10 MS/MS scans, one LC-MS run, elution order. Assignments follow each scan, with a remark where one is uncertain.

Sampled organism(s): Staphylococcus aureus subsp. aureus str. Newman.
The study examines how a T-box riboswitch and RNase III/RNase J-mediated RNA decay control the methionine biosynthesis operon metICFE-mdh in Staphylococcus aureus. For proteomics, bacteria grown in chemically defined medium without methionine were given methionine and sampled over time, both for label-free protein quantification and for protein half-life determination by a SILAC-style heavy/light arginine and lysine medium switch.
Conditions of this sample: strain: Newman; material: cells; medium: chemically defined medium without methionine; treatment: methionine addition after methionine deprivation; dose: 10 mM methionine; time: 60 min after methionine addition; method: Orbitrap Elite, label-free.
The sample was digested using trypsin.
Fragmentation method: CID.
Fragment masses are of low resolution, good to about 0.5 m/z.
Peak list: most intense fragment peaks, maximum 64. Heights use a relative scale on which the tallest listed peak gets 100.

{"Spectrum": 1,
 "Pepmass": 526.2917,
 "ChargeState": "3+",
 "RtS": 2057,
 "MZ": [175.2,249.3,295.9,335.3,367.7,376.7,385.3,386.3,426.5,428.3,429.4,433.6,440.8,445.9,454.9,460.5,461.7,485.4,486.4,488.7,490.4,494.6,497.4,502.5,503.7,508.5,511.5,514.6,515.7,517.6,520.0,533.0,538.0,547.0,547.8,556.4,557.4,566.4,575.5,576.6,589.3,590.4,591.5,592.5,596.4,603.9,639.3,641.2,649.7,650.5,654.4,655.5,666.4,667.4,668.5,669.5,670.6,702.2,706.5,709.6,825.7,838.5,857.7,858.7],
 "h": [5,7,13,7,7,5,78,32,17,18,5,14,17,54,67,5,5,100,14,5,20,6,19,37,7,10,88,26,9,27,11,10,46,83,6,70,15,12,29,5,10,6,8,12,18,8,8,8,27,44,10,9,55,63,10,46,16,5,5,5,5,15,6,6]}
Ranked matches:
#1 M[Oxidation]KPAAPGT[Dehydrated]GVIAGGPVR (25%)
#2 MKPAAP[Oxidation]GT[Dehydrated]GVIAGGPVR (10%)
Localization is not certain.
Explained peaks for the leading candidate: 175.2 [y1+]; 428.3 [y4+]; 485.4 [y5+]; 556.4 [y6+]; 669.5 [y7+]; 825.7 [y9+]; 376.7 [b8++]; 511.5 [b11++]; 547.0 [b12++]; 575.5 [b13++]; 603.9 [b14++]; 702.2 [b16++]; 706.5 [y16-H2O++]; 497.4 [b5-H2O+]; 502.5 [b11-H2O++]; 538.0 [b12-H2O++]; 566.4 [b13-H2O++]; 445.9 [b10-H2O++ or y10-H2O++]; 454.9 [y10++ or b10++]; 429.4 [y4+ 13C]; 486.4 [y5+ 13C]; 557.4 [y6+ 13C]; 670.6 [y7+ 13C]

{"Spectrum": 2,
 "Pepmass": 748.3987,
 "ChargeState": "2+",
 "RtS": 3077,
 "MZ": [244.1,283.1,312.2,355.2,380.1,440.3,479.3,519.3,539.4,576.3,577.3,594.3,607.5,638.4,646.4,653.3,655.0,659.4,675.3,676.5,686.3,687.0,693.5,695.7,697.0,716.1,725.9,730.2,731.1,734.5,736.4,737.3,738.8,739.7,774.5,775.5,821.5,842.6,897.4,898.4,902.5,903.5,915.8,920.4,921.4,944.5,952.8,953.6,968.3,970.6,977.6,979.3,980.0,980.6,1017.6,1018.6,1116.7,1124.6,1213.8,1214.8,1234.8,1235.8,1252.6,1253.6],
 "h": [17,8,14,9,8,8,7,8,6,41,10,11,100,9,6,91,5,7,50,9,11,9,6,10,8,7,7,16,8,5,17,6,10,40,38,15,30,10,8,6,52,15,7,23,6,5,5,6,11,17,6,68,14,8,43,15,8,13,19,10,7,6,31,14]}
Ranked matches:
#1 D[Dehydrated]GQPVDKVVGFQPK (85%)
Explained peaks: 244.1 [y2+]; 519.3 [y4+]; 576.3 [y5+]; 675.3 [y6+]; 774.5 [y7+]; 902.5 [y8+]; 1017.6 [y9+]; 1116.7 [y10+]; 1213.8 [y11+]; 607.5 [y11++]; 283.1 [b3+]; 380.1 [b4+]; 479.3 [b5+]; 594.3 [b6+]; 821.5 [b8+]; 920.4 [b9+]; 977.6 [b10+]; 1124.6 [b11+]; 1252.6 [b12+]; 355.2 [y3-NH3+]; 739.7 [p-H2O++]; 676.5 [y6+ 13C]; 775.5 [y7+ 13C]; 903.5 [y8+ 13C]; 921.4 [b9+ 13C]; 1018.6 [y9+ 13C]; 1214.8 [y11+ 13C]; 1253.6 [b12+ 13C]

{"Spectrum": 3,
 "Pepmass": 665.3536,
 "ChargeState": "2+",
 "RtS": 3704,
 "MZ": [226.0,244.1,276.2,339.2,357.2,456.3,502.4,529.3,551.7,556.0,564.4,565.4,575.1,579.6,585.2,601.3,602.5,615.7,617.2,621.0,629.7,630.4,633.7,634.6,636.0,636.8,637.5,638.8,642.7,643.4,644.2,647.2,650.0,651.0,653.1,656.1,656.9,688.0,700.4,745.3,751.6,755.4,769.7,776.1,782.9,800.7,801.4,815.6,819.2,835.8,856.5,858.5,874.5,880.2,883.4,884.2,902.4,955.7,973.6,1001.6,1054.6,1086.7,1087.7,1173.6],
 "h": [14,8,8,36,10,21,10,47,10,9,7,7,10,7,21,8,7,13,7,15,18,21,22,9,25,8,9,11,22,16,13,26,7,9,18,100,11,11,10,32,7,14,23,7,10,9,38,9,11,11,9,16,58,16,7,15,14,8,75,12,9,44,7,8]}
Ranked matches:
#1 [Carbamidomethyl]-VSIVEDTPGVTR (70%)
Explained peaks: 276.2 [y2+]; 529.3 [y5+]; 630.4 [y6+]; 745.3 [y7+]; 874.5 [y8+]; 973.6 [y9+]; 1086.7 [y10+]; 1173.6 [y11+]; 244.1 [b2+]; 357.2 [b3+]; 456.3 [b4+]; 585.2 [b5+]; 700.4 [b6+]; 801.4 [b7+]; 1054.6 [b10+]; 856.5 [y8-H2O+]; 339.2 [b3-H2O+]; 656.1 [p-H2O++]; 1087.7 [y10+ 13C]

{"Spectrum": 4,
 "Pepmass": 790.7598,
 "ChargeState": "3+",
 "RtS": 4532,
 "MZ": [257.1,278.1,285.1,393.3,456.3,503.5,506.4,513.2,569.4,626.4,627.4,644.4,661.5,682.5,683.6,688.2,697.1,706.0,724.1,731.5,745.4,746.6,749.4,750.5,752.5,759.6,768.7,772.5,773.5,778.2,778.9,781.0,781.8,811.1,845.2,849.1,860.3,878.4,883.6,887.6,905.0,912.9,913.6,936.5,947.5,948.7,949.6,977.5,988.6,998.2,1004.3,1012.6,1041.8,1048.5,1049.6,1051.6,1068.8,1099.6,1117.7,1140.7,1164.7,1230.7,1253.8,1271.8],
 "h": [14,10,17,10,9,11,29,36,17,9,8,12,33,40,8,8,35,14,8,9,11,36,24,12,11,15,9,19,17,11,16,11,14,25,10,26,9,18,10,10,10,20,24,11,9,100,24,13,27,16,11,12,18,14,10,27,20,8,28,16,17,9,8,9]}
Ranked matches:
#1 [Carbamidomethyl]-IREIISNEQIETQDELVKR (70%)
Explained peaks: 644.4 [y5+]; 759.6 [y6+]; 887.6 [y7+]; 988.6 [y8+]; 1117.7 [y9+]; 1230.7 [y10+]; 845.2 [y14++]; 456.3 [b3+]; 569.4 [b4+]; 682.5 [b5+]; 883.6 [b7+]; 1012.6 [b8+]; 1140.7 [b9+]; 1253.8 [b10+]; 626.4 [y5-H2O+]; 752.5 [b6-NH3+]; 683.6 [b5+ 13C]

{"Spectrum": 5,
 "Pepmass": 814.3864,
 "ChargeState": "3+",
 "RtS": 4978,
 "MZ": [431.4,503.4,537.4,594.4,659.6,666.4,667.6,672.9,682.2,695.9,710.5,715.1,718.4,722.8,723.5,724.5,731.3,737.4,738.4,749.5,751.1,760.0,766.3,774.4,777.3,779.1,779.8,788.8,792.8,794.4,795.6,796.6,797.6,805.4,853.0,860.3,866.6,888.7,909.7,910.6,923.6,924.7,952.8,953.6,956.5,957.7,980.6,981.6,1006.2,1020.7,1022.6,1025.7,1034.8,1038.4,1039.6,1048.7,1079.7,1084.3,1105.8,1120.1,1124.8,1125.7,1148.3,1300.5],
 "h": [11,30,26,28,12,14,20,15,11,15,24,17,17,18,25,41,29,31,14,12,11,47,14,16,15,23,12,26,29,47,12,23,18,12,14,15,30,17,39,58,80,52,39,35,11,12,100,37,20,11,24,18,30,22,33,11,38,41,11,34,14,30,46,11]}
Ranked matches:
#1 [Carbamidomethyl]-GDKIAEAEAAGADYVGEAEYVQK (50%)
#2 GDK[Carbamidomethyl]IAEAEAAGADYVGEAEYVQK (5%)
Localization is not certain.
Explained peaks for the leading candidate: 537.4 [y4+]; 666.4 [y5+]; 737.4 [y6+]; 866.6 [y7+]; 923.6 [y8+]; 1022.6 [y9+]; 1300.5 [y11+]; 715.1 [y13++]; 710.5 [b14++]; 760.0 [b15++]; 788.8 [b16++]; 853.0 [b17++]; 888.7 [b18++]; 952.8 [b19++]; 1034.8 [b20++]; 1084.3 [b21++]; 1148.3 [b22++]; 724.5 [b7-H2O+]; 1025.7 [b20-H2O++]; 738.4 [y6+ 13C]; 924.7 [y8+ 13C]

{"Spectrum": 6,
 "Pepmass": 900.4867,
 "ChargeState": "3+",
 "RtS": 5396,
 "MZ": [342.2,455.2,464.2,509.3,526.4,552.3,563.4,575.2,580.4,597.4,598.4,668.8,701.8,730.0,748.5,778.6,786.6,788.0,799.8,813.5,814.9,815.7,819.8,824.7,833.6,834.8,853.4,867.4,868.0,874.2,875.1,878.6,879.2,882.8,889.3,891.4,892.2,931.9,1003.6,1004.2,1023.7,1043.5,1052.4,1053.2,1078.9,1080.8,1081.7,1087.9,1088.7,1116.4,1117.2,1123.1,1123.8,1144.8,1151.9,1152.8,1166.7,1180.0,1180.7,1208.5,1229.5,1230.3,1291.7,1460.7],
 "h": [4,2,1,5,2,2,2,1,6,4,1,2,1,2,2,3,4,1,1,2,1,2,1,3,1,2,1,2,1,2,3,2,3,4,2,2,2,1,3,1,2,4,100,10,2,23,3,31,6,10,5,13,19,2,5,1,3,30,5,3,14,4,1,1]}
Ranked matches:
#1 [Carbamidomethyl]-GQVLAAPGSITPHTEFKAEVYVLSK (35%)
Explained peaks: 824.7 [y14++]; 875.1 [y15++]; 1003.6 [y18++]; 1087.9 [y20++]; 1123.1 [y21++]; 1180.0 [y22++]; 1229.5 [y23++]; 342.2 [b3+]; 526.4 [b5+]; 597.4 [b6+]; 1166.7 [y10-NH3+]; 509.3 [b5-NH3+]; 580.4 [b6-NH3+]; 1052.4 [y19++ or b11+]; 598.4 [b6+ 13C]

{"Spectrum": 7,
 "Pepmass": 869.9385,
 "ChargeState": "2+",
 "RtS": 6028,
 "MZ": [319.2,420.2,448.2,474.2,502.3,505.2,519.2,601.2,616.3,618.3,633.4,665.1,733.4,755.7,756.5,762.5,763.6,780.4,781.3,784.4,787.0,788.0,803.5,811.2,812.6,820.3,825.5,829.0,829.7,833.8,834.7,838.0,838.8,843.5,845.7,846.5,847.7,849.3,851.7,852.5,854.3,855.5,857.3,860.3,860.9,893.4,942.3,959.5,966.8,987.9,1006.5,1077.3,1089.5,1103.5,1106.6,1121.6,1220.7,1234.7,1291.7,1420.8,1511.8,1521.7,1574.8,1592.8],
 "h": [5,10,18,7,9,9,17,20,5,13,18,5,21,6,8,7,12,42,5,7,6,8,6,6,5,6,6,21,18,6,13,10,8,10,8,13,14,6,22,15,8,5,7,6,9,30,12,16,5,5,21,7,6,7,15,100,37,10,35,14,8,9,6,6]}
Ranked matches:
#1 [Carbamidomethyl]-LGGYAVDLLM[Oxidation]QGETAK (65%)
Explained peaks: 319.2 [y3+]; 505.2 [y5+]; 633.4 [y6+]; 780.4 [y7+]; 893.4 [y8+]; 1006.5 [y9+]; 1121.6 [y10+]; 1220.7 [y11+]; 1291.7 [y12+]; 1511.8 [y14+]; 756.5 [y14++]; 519.2 [b5+]; 618.3 [b6+]; 733.4 [b7+]; 846.5 [b8+]; 959.5 [b9+]; 1106.6 [b10+]; 1234.7 [b11+]; 1420.8 [b13+]; 1521.7 [b14+]; 1592.8 [b15+]; 616.3 [y6-NH3+]; 762.5 [y7-H2O+]; 1103.5 [y10-H2O+]; 1089.5 [b10-NH3+]; 1574.8 [b15-H2O+]; 420.2 [a4+]; 448.2 [y4+ or b4+]; 860.9 [p-H2O++]; 781.3 [y7+ 13C]

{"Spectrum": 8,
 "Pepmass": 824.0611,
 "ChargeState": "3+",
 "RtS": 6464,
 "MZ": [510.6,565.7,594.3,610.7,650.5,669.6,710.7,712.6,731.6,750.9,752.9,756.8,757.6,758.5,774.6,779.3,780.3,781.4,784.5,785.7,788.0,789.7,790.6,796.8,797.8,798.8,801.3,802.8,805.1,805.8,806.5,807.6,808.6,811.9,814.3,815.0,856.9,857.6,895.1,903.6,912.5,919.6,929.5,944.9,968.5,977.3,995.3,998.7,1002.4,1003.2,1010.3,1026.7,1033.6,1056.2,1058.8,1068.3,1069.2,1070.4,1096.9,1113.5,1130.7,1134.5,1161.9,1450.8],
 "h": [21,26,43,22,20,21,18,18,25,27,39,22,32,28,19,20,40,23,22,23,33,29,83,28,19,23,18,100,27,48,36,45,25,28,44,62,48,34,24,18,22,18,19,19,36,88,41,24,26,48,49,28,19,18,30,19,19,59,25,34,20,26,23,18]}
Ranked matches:
#1 DSQSVETAM[Oxidation]RDVDYVFHAAALK via the M+1 peak (98%)
Explained peaks: 757.6 [y7+]; 1134.5 [y10+]; 752.9 [y13++]; 912.5 [y16++]; 977.3 [y17++]; 1026.7 [y18++]; 785.7 [y21+++]; 1450.8 [b13+]; 807.6 [b14++]; 856.9 [b15++]; 1161.9 [b21++]; 801.3 [b8-NH3+]; 1070.4 [y19++ or b19++]

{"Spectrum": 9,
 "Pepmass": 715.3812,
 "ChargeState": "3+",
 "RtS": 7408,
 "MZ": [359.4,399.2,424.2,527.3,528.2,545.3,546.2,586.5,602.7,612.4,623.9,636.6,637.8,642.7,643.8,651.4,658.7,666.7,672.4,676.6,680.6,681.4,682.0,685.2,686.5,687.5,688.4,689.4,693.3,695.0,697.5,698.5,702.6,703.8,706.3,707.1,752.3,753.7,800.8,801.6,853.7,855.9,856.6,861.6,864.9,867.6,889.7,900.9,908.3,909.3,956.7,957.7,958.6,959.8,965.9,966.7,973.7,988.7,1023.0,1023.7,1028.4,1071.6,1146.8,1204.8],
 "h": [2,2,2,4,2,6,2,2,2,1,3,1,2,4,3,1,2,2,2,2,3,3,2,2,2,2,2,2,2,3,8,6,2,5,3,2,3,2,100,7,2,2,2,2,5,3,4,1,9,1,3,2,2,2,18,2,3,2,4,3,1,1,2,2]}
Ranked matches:
#1 VDDSQPAFINDILK[Carbamidomethyl]VEGVK (20%)
#2 VDDSQPAFIND[Carbamidomethyl]ILKVEGVK (10%)
#3 VDDSQPAFINDILKVE[Carbamidomethyl]GVK (5%)
Localization is not certain.
Explained peaks for the leading candidate: 752.3 [y13++]; 800.8 [y14++]; 864.9 [y15++]; 908.3 [y16++]; 965.9 [y17++]; 973.7 [b9+]

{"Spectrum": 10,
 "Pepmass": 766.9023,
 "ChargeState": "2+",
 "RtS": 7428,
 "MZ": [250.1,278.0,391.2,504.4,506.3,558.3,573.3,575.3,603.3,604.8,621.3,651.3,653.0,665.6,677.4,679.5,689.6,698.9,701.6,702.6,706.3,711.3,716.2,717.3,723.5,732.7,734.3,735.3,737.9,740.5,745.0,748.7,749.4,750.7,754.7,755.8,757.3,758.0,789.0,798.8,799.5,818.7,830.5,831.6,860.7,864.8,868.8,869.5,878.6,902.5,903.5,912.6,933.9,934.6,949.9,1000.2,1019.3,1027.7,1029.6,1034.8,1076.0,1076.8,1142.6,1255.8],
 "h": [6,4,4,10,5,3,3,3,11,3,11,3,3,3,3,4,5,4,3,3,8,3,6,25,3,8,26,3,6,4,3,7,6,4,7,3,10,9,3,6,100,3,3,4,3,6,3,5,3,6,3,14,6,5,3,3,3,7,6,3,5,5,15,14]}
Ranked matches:
#1 [Carbamidomethyl]-GYLDDIPVVDITR (70%)
Explained peaks: 504.4 [y4+]; 702.6 [y6+]; 799.5 [y7+]; 912.6 [y8+]; 1027.7 [y9+]; 1142.6 [y10+]; 1255.8 [y11+]; 391.2 [b3+]; 506.3 [b4+]; 621.3 [b5+]; 734.3 [b6+]; 1029.6 [b9+]; 250.1 [a2+]; 603.3 [b5-H2O+ or y5+]; 758.0 [p-H2O++]; 735.3 [b6+ 13C]